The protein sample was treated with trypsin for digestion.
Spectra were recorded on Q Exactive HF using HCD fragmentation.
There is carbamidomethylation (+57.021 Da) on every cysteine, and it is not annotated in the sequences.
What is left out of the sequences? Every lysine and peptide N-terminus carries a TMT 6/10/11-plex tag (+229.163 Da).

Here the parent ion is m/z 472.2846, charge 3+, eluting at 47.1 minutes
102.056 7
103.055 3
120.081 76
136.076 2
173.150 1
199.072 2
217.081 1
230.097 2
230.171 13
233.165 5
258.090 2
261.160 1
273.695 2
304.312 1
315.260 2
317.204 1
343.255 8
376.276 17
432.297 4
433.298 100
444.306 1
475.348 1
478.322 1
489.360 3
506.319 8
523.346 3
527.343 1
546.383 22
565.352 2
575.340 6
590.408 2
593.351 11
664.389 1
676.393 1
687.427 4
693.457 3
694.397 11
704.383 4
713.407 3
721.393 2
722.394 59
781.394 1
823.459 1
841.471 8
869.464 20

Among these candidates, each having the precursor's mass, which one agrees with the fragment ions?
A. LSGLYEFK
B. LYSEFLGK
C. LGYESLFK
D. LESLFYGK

B, LYSEFLGK. b and y ion matches: 3 for A, 10 for B, 3 for C and 3 for D.

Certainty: 90%
Next best: IYSEFLGK - 10%
Marked peaks, assuming the first:
102.06,imm E
120.08,imm F
136.08,imm Y
199.07,int SE-H2O
217.08,int SE
230.17,tag ion
233.17,int FL-CO
261.16,int FL
273.70,y3++
315.26,a1
343.26,b1
376.28,y1
433.30,y2
478.32,a2
506.32,b2
546.38,y3
565.35,a3
575.34,b3-H2O
593.35,b3
693.46,y4
694.40,a4
704.38,b4-H2O
722.39,b4
841.47,a5
869.46,b5